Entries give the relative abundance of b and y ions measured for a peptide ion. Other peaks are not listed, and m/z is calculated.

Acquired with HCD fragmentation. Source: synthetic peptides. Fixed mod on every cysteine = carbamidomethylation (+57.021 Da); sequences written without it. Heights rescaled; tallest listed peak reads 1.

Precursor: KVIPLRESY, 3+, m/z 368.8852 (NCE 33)
182.081=1.00 y1
228.171=0.20 b2
269.113=0.20 y2
341.255=0.49 b3
438.307=0.13 b4
554.257=0.71 y4
667.341=0.33 y5
764.394=0.24 y6

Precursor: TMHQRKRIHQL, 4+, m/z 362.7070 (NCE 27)
132.102=0.26 y1
396.889=0.41 b9 3+
397.219=0.50 y3
405.911=0.65 y9 3+
439.575=0.63 b10 3+
449.591=1.00 y10 3+
594.830=0.36 b9 2+

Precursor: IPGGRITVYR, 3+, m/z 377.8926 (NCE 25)
175.119=0.02 y1
211.144=0.01 b2
241.148=0.01 b5 2+
338.182=0.01 y2
432.756=0.01 y7 2+
437.251=0.01 y3
461.267=0.32 y8 2+
481.288=0.01 b5
509.793=1.00 y9 2+
538.298=0.01 y4
651.382=0.01 y5

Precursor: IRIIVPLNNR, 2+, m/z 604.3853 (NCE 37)
175.119=1.00 y1
270.192=0.35 b2
289.162=0.07 y2
346.745=0.07 b6 2+
383.277=0.07 b3
496.361=0.25 b4
547.843=0.22 y9 2+
595.429=0.74 b5
613.342=1.00 y5
712.410=0.56 y6
805.566=0.25 b7
825.494=0.72 y7
919.609=0.27 b8
938.578=0.98 y8
1033.652=0.15 b9

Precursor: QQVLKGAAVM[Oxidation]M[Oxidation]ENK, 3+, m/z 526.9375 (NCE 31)
131.081=0.01 y2 2+
147.113=0.24 y1
257.124=0.14 b2
261.156=0.41 y2
342.638=0.15 y5 2+
356.193=0.07 b3
390.198=0.09 y3
392.172=0.25 y6 2+
398.737=0.02 b8 2+
427.691=0.08 y7 2+
537.234=0.42 y4
555.768=0.50 y10 2+
612.310=0.39 y11 2+
661.844=0.43 y12 2+
684.269=1.00 y5
716.850=0.07 b13 2+
725.873=0.07 y13 2+
783.338=0.38 y6
854.375=0.26 y7
925.412=0.07 y8
982.433=0.31 y9
1110.528=0.03 y10

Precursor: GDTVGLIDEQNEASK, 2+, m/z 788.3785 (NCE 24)
147.113=0.07 y1
173.056=0.02 b2
234.145=0.10 y2
274.103=0.38 b3
305.182=0.10 y3
373.172=0.15 b4
430.193=0.11 b5
434.225=0.04 y4
543.277=0.36 b6
548.267=0.10 y5
602.296=0.06 y11 2+
651.830=0.13 y12 2+
656.361=0.16 b7
676.326=0.11 y6
702.354=0.05 y13 2+
771.388=0.04 b8
805.369=0.21 y7
920.396=0.97 y8
1033.480=0.88 y9
1146.564=0.23 y10
1203.585=1.00 y11
1302.654=0.03 y12

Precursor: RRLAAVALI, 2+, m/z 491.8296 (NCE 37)
132.102=0.18 y1
245.186=0.18 y2
249.169=0.03 b4 2+
284.688=0.21 b5 2+
313.210=0.03 b2
316.223=0.01 y3
334.222=0.47 b6 2+
369.740=1.00 b7 2+
426.282=0.28 b8 2+
497.331=0.01 b4
568.368=0.08 b5
667.436=0.15 b6
738.473=0.32 b7
826.551=0.01 y8
851.557=0.04 b8

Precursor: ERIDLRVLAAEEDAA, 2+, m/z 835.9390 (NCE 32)
161.092=0.04 y2
286.151=0.05 b2
498.303=0.04 b8 2+
514.262=0.57 b4
533.822=0.04 b9 2+
569.341=0.03 b10 2+
633.862=0.11 b11 2+
676.278=0.02 y7
698.383=0.13 b12 2+
755.897=1.00 b13 2+
771.418=0.22 y14 2+
783.447=0.02 b6
791.415=0.10 b14 2+
882.516=0.02 b7
1157.616=0.39 y11
1272.643=0.03 y12
1385.727=0.02 y13

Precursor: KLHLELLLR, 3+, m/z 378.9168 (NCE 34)
175.119=1.00 y1
190.126=0.04 b3 2+
201.147=0.04 y3 2+
242.186=0.06 b2
246.668=0.02 b4 2+
288.203=0.83 y2
311.190=0.05 b5 2+
367.732=0.02 b6 2+
379.245=0.23 b3
401.287=0.95 y3
447.282=0.20 y7 2+
492.329=0.05 b4
503.824=0.05 y8 2+
514.371=0.72 y4
621.372=0.06 b5
643.414=0.39 y5
734.456=0.03 b6
756.498=0.23 y6

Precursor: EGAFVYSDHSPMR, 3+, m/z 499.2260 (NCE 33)
175.119=0.12 y1
187.071=0.08 b2
258.108=0.05 b3
306.159=0.01 y2
314.155=0.17 y5 2+
371.669=0.10 y6 2+
403.212=0.19 y3
415.185=0.35 y7 2+
490.244=0.30 y4
496.716=1.00 y8 2+
546.251=0.37 y9 2+
619.785=0.08 y10 2+
627.303=0.21 y5
655.303=0.01 y11 2+
683.814=0.02 y12 2+
742.330=0.09 y6
829.362=0.20 y7
992.425=0.11 y8
1091.494=0.01 y9

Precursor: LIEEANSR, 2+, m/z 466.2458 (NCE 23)
175.119=0.01 y1
224.119=0.01 y4 2+
227.175=0.37 b2
262.151=0.01 y2
288.640=0.01 y5 2+
353.162=0.04 y6 2+
356.218=0.05 b3
376.194=0.04 y3
409.704=0.06 y7 2+
447.231=0.08 y4
485.261=0.02 b4
556.298=0.01 b5
576.274=0.16 y5
670.341=0.01 b6
705.316=1.00 y6
818.400=0.06 y7

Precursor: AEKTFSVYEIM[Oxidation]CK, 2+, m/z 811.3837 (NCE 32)
147.113=0.19 y1
201.087=0.39 b2
307.143=0.85 y2
329.182=0.34 b3
430.230=0.96 b4
454.179=1.00 y3
567.263=0.54 y4
577.298=0.27 b5
664.330=0.18 b6
696.305=0.32 y5
711.344=0.40 y11 2+
859.369=0.86 y6
958.437=0.47 y7
1045.469=0.81 y8
1192.538=0.72 y9
1293.585=0.70 y10

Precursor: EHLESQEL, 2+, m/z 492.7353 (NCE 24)
132.102=0.61 y1
261.145=0.15 y2
267.109=0.06 b2
298.637=0.01 b5 2+
362.667=0.10 b6 2+
380.193=0.09 b3
389.203=0.01 y3
427.188=0.26 b7 2+
476.235=0.03 y4
509.235=0.27 b4
596.267=0.16 b5
605.278=0.01 y5
724.326=0.60 b6
853.369=1.00 b7